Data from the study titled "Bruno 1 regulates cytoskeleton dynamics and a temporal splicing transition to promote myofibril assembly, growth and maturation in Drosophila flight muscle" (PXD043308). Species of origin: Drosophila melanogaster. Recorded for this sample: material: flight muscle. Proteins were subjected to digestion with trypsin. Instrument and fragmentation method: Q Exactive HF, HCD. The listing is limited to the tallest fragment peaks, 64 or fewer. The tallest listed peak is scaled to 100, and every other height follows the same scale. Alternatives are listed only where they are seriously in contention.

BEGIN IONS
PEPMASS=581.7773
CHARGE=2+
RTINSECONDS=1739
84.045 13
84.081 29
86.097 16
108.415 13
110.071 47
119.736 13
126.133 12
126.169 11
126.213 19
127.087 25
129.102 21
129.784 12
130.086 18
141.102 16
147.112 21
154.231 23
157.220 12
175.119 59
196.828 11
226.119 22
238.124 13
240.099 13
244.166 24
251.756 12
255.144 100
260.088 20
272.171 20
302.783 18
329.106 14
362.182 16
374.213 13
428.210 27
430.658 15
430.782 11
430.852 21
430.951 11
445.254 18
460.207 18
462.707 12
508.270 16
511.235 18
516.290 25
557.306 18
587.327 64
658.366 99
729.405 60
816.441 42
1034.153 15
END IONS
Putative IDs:
- DGSSSAAAAAAQR (0.99)
Chemical formula: C44H75N17O20 | Monoisotopic mass: 1161.5374 Da | Precursor error: +2.3 ppm | Share of listed intensity explained: 37% | Cleavages seen: 9 of 12 | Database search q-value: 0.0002 | Protein: Ras-related protein Rab-30 (Rab30, Q9VM50) | Stretches of unproven order: D1-S3, A11-Q12
Peak assignments:
  658.366 y7
  587.327 y6
  729.405 y8
  175.119 y1
  816.441 y9
  516.290 y5
  260.088 b3
  445.254 y4
  329.106 b4-H2O
  374.213 y3
  84.045 Imm-Q-NH3